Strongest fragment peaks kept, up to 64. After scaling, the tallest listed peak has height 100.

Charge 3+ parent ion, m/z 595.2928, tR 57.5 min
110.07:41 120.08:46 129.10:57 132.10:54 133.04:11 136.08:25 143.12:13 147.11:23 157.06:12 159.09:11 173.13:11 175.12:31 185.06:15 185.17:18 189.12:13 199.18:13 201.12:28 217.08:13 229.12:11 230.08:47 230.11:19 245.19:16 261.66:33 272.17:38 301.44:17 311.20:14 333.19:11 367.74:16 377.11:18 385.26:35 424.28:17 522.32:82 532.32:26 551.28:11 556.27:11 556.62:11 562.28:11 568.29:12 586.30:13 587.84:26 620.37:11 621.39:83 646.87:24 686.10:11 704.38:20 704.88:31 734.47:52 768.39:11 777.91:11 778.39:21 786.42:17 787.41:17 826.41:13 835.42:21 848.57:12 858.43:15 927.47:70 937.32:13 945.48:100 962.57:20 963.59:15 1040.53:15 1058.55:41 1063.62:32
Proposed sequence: NN(+0.98)M(+15.99)DTQTDIIVHLPR
Certainty: leaning
Next best: N(+0.98)NM(+15.99)DTQTDIIVHLPR [doubtful]
The peaks do not settle the modification site.
Source protein: Leukocyte elastase inhibitor isoform X1 (serpinb1, A0AC58I2K6)
Residues: 262-276
Protein's organism: Danio rerio
Measured neutral mass: 1782.857 Da
Identified fragments, assuming the first: {"Imm-H": 110.07, "y1": 175.12, "int DI-CO": 201.12, "int DT": 217.08, "int DI": 229.12, "b2": 230.08, "int TQ": 230.11, "y4(2+)": 261.66, "y2": 272.17, "y5(2+)": 311.20, "y6(2+)": 367.74, "b3": 377.11, "y3": 385.26, "y7(2+)": 424.28, "y4": 522.32, "y9(2+)": 532.32, "y10-NH3(2+)": 587.84, "y5": 621.39, "y11(2+)": 646.87, "y12(2+)": 704.38, "y12(2+) 13C": 704.88, "y6": 734.47, "y13(2+)": 777.91, "y14-H2O(2+)": 826.41, "y14(2+)": 835.42, "b8": 937.32, "y8": 962.57, "y9": 1063.62}

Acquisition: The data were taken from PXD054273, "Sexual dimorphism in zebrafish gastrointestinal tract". Species of origin: Danio rerio. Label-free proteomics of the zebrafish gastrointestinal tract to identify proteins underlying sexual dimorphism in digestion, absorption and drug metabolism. Recorded for this sample: material: gastrointestinal tract. Proteolytic enzyme: trypsin. Data were collected with HCD fragmentation on Q Exactive HF.